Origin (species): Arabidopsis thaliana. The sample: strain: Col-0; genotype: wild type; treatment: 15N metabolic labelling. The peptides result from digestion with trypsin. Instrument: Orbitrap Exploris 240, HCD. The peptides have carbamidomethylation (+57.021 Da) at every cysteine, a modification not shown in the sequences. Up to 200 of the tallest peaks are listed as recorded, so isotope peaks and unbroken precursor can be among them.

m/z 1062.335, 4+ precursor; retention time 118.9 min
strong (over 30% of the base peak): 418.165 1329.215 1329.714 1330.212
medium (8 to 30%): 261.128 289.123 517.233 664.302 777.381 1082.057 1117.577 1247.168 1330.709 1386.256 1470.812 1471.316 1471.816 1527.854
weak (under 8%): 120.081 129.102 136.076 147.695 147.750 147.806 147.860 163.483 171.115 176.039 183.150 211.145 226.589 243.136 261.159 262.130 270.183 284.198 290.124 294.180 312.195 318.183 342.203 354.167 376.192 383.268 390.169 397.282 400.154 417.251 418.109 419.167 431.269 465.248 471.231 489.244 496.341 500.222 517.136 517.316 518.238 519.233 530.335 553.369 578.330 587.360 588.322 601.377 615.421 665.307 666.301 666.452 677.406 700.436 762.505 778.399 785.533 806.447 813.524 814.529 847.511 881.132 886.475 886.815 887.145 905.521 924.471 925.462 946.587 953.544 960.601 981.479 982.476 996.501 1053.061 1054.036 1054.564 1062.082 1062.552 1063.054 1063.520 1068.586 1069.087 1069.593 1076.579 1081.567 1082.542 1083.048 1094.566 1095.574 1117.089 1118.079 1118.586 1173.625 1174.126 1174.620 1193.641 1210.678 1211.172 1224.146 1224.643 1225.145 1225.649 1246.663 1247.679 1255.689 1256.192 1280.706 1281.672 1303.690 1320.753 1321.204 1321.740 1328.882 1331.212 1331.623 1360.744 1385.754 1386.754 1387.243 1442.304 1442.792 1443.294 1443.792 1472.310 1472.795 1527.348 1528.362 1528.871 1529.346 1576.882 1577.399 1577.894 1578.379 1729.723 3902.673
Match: [+27.9949]-M[+15.9949]IEVFLFGIVLGLIPITLAGLFVTAYLQYRRGDQLDF, probability 90%
Molecular formula: C203H313N45O52S; Calculated mass: 4245.2952 Da; Matched intensity: 74%; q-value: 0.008; From protein: Cytochrome b6-f complex subunit 5 (petG, P56775); Position in protein: 1-37; Stretches of unproven order: F22-F37
Matched peaks: y16++ (996.501); y17++ (1053.061); y18++ (1081.567); y19++ (1117.089); y20++ (1173.625); y21++ (1224.146); y22++ (1280.706); y23++ (1329.215); y23+++ (886.475); y24++ (1385.754); y25++ (1442.304); y26++ (1470.812); y27++ (1527.348); y28++ (1576.882); b1 (176.039); b2 (289.123); b3 (418.165); b4 (517.233); b5 (664.302); b6 (777.381); b7 (924.471); b8 (981.479); b9 (1094.566); b10 (1193.641); y3-H2O (376.192); y12-H2O++ (778.399); b3-CH4SO (354.167); b3-H2O (400.154); a2 (261.128); a3 (390.169); a4 (489.244); internal-GI (171.115); internal-IP-CO (183.150); internal-IP (211.145); internal-IE (243.136); internal-FL (261.159); internal-GIV (270.183); internal-LGL (284.198); internal-PIT-H2O (294.180); internal-PIT (312.195); internal-LFG (318.183); internal-IEV (342.203); internal-GIVL (383.268); internal-LGLI (397.282); internal-FGIV (417.251); internal-LFGI (431.269); imm. F (120.081); imm. Y (136.076); a2 isotope (262.130); b2 isotope (290.124); b3 isotope (419.167); b4 isotope (518.238); b5 isotope (665.307); y23+++ isotope (886.815); y23+++ 2nd isotope (887.145); b8 isotope (982.476); b9 isotope (1095.574); y20++ isotope (1174.126); y20++ 2nd isotope (1174.620); y21++ isotope (1224.643); y21++ 2nd isotope (1225.145); y21++ 3rd isotope (1225.649); y23++ isotope (1329.714); y23++ 2nd isotope (1330.212); y23++ 3rd isotope (1330.709); y24++ isotope (1386.256); y24++ 2nd isotope (1386.754); y26++ isotope (1471.316); y26++ 2nd isotope (1471.816); y26++ 3rd isotope (1472.310); y27++ isotope (1527.854); y27++ 2nd isotope (1528.362); y27++ 3rd isotope (1528.871)